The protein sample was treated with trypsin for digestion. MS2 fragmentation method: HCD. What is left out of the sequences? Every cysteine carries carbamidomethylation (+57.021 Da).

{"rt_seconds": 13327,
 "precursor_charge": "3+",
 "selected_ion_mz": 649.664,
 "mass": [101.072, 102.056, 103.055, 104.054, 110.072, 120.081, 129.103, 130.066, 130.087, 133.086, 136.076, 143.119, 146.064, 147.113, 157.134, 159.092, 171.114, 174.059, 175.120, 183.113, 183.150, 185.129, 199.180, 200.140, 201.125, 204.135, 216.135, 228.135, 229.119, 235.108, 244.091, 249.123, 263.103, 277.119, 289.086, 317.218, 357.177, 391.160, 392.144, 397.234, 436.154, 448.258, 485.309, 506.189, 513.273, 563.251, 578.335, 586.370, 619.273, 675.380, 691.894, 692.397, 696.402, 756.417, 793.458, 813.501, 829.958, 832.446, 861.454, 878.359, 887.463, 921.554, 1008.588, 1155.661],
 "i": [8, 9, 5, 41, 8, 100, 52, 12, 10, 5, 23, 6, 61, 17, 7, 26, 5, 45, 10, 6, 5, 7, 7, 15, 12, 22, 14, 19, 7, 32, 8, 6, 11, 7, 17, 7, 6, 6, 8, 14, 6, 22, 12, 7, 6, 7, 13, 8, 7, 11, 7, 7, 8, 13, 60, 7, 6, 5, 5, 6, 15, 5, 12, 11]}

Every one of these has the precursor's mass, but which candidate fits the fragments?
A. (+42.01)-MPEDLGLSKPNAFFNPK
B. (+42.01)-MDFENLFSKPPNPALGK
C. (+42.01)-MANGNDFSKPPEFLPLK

(+42.01)-MDFENLFSKPPNPALGK (B). b and y ions that find a matching peak: 3 for A, 18 for B and 5 for C.

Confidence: 99%
Annotated peaks: imm(F) 120.081; a1 146.064; y8 793.458; y1-H2O 129.103; b1 174.059; imm(M) 104.054; FS internal 235.108; y2 204.135; NL internal 228.135; b2 289.086; y1 147.113; NL-CO internal 200.140; y16^2+ 887.463; y8^2+ 397.234; SK internal 216.135; y11^2+ 578.335; y14^2+ 756.417; y5 485.309; y10 1008.588; DF internal 263.103; y11 1155.661; y1-NH3 130.087; imm(E) 102.056; y7 696.402; DFE internal 392.144; FE internal 277.119; DFEN internal 506.189; y3 317.218; y13^2+ M+1 692.397; y13^2+ 691.894; AL internal 185.129; AL-CO internal 157.134; ENL internal 357.177; b3 436.154; LG-CO internal 143.119; y15^2+ 829.958; FE-CO internal 249.123; FEN internal 391.160; y9 921.554; LG internal 171.114